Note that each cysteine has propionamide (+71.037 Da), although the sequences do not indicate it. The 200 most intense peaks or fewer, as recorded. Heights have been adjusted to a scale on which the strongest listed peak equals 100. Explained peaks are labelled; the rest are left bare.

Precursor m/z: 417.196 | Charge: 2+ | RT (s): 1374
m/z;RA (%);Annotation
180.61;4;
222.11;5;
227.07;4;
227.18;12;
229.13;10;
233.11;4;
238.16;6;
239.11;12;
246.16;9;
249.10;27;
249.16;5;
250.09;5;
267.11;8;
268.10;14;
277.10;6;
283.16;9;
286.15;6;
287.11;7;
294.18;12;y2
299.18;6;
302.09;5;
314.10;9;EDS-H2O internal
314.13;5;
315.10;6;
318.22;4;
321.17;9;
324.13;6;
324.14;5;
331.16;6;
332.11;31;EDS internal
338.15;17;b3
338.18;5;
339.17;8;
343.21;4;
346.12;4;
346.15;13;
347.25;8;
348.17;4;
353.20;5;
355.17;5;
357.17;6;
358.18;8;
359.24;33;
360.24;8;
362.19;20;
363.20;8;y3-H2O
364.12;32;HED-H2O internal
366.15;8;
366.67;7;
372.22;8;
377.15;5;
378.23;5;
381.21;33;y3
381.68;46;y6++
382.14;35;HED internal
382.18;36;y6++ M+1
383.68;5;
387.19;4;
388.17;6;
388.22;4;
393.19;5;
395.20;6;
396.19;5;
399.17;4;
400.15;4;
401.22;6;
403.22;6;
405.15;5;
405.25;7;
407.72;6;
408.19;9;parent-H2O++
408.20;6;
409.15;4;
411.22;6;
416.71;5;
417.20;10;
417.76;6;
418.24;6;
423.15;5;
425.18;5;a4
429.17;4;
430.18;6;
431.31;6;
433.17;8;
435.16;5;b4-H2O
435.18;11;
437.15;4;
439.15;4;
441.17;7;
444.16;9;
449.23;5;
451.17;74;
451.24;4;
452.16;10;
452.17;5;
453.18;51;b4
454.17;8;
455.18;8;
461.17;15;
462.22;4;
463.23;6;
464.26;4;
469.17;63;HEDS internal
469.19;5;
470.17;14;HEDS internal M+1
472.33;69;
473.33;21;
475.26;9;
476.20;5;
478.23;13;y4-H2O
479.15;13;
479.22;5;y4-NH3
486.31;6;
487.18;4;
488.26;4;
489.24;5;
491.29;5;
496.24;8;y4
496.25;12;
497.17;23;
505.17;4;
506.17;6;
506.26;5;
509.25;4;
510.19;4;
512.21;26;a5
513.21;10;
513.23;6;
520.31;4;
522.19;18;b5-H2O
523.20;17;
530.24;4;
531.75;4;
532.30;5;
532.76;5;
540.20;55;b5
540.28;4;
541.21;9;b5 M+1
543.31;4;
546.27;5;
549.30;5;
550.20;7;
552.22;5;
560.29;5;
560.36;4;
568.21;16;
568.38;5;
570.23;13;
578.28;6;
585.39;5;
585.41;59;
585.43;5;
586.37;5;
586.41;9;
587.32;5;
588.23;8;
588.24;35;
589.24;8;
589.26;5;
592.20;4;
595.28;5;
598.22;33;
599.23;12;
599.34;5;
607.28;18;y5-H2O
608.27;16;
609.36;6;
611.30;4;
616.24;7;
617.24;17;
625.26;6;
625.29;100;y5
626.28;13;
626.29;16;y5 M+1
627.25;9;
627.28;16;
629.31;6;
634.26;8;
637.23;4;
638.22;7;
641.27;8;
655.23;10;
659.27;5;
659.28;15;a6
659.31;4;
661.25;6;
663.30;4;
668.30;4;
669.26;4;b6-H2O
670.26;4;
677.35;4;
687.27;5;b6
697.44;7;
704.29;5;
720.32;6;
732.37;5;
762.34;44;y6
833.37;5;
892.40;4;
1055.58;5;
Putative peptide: AHEDSFK
Conf.: 0.95
Runners-up: none
PTMs: none
Calculated mass: 832.3715 Da
Share of listed intensity explained: 34%
Bonds covered: 6 of 6
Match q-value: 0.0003
Neutral mass: 832.377 Da
Cleavage: one end was not made by the enzyme

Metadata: Material from Homo sapiens was analysed. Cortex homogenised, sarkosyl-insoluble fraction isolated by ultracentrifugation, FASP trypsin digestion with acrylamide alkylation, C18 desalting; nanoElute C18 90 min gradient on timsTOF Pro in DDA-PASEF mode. Sample conditions: material: cerebral cortex; clinical group: chronic traumatic encephalopathy; extract: sarkosyl-insoluble fraction. Digestion protease: trypsin. Mass spectrometer used: timsTOF Pro.